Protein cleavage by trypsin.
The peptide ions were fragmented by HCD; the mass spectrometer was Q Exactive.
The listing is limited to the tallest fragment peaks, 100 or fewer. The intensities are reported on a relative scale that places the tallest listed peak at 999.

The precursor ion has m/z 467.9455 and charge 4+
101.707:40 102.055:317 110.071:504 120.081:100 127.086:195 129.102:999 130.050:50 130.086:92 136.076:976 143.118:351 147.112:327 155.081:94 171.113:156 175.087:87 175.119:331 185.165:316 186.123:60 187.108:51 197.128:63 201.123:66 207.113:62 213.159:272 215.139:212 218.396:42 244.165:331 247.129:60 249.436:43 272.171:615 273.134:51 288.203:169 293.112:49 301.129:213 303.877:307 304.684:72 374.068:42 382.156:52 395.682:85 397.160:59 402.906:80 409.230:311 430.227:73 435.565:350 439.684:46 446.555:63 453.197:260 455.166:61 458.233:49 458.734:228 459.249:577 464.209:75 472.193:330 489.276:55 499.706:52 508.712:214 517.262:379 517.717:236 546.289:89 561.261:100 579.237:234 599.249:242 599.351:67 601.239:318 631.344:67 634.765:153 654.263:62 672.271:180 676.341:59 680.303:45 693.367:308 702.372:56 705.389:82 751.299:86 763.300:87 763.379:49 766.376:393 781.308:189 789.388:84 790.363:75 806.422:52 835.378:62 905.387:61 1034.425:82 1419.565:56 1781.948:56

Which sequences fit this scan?
1) HYNGEAYEDDEHHPR [99%]

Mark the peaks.
y(1)	175.119
y(2)	272.171
y(3)	409.230
y(4)	546.289
y(6)	790.363
y(6)^2+	395.682
y(7)	905.387
y(7)^2+	453.197
y(8)	1034.425
y(8)^2+	517.717
y(9)^2+	599.249
y(10)^2+	634.765
b(2)	301.129
b(4)	472.193
b(5)	601.239
b(6)	672.271
y(8)-H2O^2+	508.712
b(3)-H2O	397.160
b(4)-NH3	455.166
b(6)-H2O	654.263
a(2)	273.134
immonium E	102.055
immonium H	110.071
immonium Y	136.076

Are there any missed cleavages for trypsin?
The peptide contains none.